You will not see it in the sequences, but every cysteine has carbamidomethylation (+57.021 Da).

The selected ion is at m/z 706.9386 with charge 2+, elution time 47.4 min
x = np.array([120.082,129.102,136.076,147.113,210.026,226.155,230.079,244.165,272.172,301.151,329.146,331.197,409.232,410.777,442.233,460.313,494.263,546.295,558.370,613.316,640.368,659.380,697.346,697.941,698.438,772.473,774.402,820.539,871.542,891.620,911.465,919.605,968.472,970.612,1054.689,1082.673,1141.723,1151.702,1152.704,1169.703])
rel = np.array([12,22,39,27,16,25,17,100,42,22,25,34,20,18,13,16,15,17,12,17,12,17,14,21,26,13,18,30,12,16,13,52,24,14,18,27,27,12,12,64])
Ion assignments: 147.113 y(1) +K, 244.165 y(2) +P, 331.197 y(3) +S, 494.263 y(4) +Y, 820.539 b(7), 410.777 b(7)++, 919.605 b(8) +V, 1082.673 b(9) +Y, 1169.703 b(10) +S, 129.102 y(1)-H2O, 226.155 y(2)-H2O, 1151.702 b(10)-H2O, 136.076 immonium Y, 1152.704 b(10)-H2O isotope
Best candidate: RPLVLQLVYSPK
Certainty: very likely
Modifications: none; Monoisotopic mass: 1411.8551 Da; Mass error: +5.3 ppm; Intensity explained: 50%; Bonds covered: 5 of 11

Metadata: Digest: trypsin. Setup: Q Exactive, HCD.